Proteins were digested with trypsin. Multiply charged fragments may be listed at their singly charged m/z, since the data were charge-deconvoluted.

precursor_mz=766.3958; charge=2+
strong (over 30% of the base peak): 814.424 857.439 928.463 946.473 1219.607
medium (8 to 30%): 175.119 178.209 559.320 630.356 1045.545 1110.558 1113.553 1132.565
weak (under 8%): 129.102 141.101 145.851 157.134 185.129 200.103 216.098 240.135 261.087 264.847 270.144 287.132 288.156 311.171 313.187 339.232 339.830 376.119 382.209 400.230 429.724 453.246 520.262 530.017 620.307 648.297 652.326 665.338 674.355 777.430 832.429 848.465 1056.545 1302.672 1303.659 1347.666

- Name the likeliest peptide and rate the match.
  IAQSSVNW(ox)AALAER, 90%

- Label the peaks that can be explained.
  814.42 (y(7)-H2O) | 1219.61 (y(11)) | 946.47 (y(8)) | 928.46 (y(8)-H2O) | 1132.57 (y(10)) | 1045.55 (y(9)) | 630.36 (y(6)) | 175.12 (y(1)) | 559.32 (y(5)) | 313.19 (b(3)) | 1347.67 (y(12)) | 185.13 (b(2)) | 382.21 (b(4)-H2O) | 832.43 (y(7)) | 200.10 (AQ internal) | 665.34 (y(12)-H2O++) | 157.13 (a(2)) | 287.13 (y(2)-NH3) | 216.10 (QS internal)

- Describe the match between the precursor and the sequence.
  The error is -1.3 ppm, given a calculated m/z of 766.3968.